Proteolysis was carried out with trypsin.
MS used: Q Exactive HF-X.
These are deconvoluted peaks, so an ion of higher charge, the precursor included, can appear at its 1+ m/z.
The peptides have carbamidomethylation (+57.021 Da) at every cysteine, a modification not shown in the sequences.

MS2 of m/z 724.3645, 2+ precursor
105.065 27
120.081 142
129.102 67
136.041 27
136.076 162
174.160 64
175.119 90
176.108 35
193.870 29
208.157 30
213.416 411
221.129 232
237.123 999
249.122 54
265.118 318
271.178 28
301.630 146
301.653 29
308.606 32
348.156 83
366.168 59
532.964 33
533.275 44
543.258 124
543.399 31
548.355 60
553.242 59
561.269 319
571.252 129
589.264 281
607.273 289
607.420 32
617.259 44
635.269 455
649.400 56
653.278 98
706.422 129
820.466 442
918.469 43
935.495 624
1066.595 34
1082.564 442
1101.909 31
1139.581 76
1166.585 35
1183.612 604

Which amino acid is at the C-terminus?
R (arginine).

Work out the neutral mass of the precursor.
It is 1446.714 Da, since (m/z − 1.00728) × 2 gives that value.

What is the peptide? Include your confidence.
TYTFDNGTFIIR [firm]

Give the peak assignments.
237.12 -> a2, 935.50 -> y8, 1183.61 -> y10, 820.47 -> y7, 1082.56 -> y9, 265.12 -> b2, 221.13 -> int(TF-CO), 136.08 -> immonium Y, 120.08 -> immonium F, 706.42 -> y6, 175.12 -> y1, 348.16 -> b3-H2O, 548.36 -> y4, 366.17 -> b3, 649.40 -> y5, 249.12 -> int(TF), 533.28 -> y9-NH3^2, 918.47 -> y8-NH3, 1166.59 -> y10-NH3, 271.18 -> y2-NH3

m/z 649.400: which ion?
It is y5 at m/z 649.400: the last 5 residues (TFIIR), charge 1+.

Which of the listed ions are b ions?
b2 and b3.

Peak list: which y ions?
y1, y4, y5, y6, y7, y8, y9 and y10.

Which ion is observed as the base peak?
Ion: a2. m/z: 237.123. Corresponds to the first 2 residues (TY), charge 1+, minus CO.